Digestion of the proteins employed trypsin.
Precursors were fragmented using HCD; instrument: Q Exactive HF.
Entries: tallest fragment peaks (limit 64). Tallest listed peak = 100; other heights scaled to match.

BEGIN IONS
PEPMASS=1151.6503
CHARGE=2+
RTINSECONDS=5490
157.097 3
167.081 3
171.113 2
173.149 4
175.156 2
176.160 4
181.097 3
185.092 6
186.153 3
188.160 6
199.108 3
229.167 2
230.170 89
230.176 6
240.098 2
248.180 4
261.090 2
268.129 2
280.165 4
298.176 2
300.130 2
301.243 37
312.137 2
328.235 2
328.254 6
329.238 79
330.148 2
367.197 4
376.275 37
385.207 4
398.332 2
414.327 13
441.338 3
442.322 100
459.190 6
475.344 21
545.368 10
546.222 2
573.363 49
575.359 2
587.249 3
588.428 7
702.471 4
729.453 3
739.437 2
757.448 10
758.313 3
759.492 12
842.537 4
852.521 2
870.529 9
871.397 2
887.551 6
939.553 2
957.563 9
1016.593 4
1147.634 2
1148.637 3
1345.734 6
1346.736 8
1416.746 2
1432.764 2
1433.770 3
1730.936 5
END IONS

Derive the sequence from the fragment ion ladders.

The neutral mass is 2301.286 Da for the 2+ precursor at m/z 1151.6503.

Beginning at water plus a proton (19.018), read the y ions from the C-terminus:
y1 376.275: +357.257 = K(+229.16)
y2 475.344: +99.069 = V
y3 588.428: +113.084 = L/I
y4 702.471: +114.043 = N
y5 759.492: +57.021 = G
y6 887.551: +128.059 = Q
y7 1016.593: +129.042 = E
y8 1147.634: +131.041 = M
y10 1345.734: +198.100 = tentatively P + T, order unknown
y11 1432.764: +87.030 = S
Gap from the last y ion to MH+: 869.53 = residues left unassigned

b ladder as read from the N-terminus, with a proton (1.007) as the base:
b1 329.238: +328.231 = V with the terminal +229.16
b2 442.322: +113.084 = L/I
b3 573.363: +131.041 = M
b5 757.448: +184.085 = tentatively P + S, order unknown
b6 870.529: +113.081 = L/I
b7 957.563: +87.034 = S

What the steps support is [TMT6plex]-VLM{184.085}LS{198.100}MEQGNLVK[TMT6plex]; they leave the rest open. L = Leu or Ile.

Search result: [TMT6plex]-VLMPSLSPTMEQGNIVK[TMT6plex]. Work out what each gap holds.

184.085: PS, 184.085 by calculation
198.100: PT, 198.100 by calculation
The peptide's calculated mass is 2301.284 Da.

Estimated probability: 0.99
Peak assignments:
376.28  y1
475.34  y2
588.43  y3
702.47  y4
759.49  y5
887.55  y6
1016.59  y7
1147.63  y8
1345.73  y10
1432.76  y11
329.24  b1
442.32  b2
573.36  b3
757.45  b5
870.53  b6
957.56  b7
739.44  b5-H2O
852.52  b6-H2O
939.55  b7-H2O
301.24  a1
414.33  a2
545.37  a3
729.45  a5
842.54  a6
157.10  int(PS-CO)
167.08  int(PS-H2O)
171.11  int(PT-CO)
181.10  int(PT-H2O)
185.09  int(PS)
199.11  int(PT)
261.09  int(ME)
280.17  int(PSL-H2O)
298.18  int(PSL)
300.13  int(QGN)
312.14  int(PTM-H2O)
330.15  int(PTM)
385.21  int(PSLS)
459.19  int(PTME)
587.25  int(PTMEQ)
230.17  tag ion
1148.64  y8 isotope
1346.74  y10 isotope
1433.77  y11 isotope